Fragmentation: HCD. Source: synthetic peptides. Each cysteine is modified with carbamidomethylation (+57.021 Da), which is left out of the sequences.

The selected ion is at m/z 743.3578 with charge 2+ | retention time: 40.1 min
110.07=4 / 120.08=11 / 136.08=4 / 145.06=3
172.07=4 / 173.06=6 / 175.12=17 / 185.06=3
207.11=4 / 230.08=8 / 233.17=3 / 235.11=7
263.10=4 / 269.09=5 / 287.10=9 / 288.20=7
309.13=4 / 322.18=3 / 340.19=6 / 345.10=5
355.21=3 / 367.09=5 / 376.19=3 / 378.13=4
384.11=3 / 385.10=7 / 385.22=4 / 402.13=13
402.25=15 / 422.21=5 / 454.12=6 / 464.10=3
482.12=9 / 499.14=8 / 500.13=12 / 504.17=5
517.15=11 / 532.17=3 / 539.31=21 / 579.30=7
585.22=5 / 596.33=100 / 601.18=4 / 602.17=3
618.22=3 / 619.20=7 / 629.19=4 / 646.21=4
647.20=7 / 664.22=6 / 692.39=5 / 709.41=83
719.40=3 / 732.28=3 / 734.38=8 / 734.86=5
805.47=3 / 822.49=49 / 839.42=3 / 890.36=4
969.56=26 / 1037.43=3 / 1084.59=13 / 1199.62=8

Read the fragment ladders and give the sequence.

Given a precursor m/z of 743.3578 and a charge of 2+, the neutral mass equals 1484.701 Da.

y ladder (C-terminus first), start = water + proton (19.018):
y1 175.12: +156.10 = R
y2 288.20: +113.08 = L/I
y3 402.25: +114.05 = N
y4 539.31: +137.06 = H
y5 596.33: +57.02 = G
y6 709.41: +113.08 = L/I
y7 822.49: +113.08 = L/I
y8 969.56: +147.07 = F
y9 1084.59: +115.03 = D
y10 1199.62: +115.03 = D
Remainder from the last y ion to MH+: 286.09 = a stretch that the mass alone does not identify

b series, read from the N-terminus, starting from a proton (1.007):
b2 173.06: +172.05 = a gap (could be D + G, in either order)
b3 287.10: +114.04 = N
b4 402.13: +115.03 = D
b5 517.15: +115.02 = D
b6 664.22: +147.07 = F

Combined: [gap 172.05]NDDFLLGHNLR. These steps give only the mass of each gap. Mass does not tell L from I, so L stands for either.

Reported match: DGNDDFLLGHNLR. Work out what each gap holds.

172.05: DG, 172.048 by calculation
Whole peptide: calculated 1484.701 Da, measured 1484.701.

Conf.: very strong, 99%
Ion assignments:
imm. H	110.07
imm. F	120.08
a(2)+	145.06
GN internal	172.07
b(2)+	173.06
y(1)+	175.12
ND internal	230.08
DF-CO internal	235.11
DF internal	263.10
b(3)-H2O+	269.09
b(3)+	287.10
y(2)+	288.20
GHN internal	309.13
NDD internal	345.10
y(6)++	355.21
DFL internal	376.19
DDF internal	378.13
b(4)-H2O+	384.11
b(4)-NH3+	385.10
y(3)-NH3+	385.22
b(4)+	402.13
y(3)+	402.25
LGHN internal	422.21
b(5)-H2O+	499.14
b(5)-NH3+	500.13
b(5)+	517.15
y(4)+	539.31
y(5)-NH3+	579.30
y(5)+	596.33
b(6)-H2O+	646.21
b(6)-NH3+	647.20
b(6)+	664.22
y(6)-NH3+	692.39
y(6)+	709.41
y(7)-NH3+	805.47
y(7)+	822.49
y(8)+	969.56
y(9)+	1084.59
y(10)+	1199.62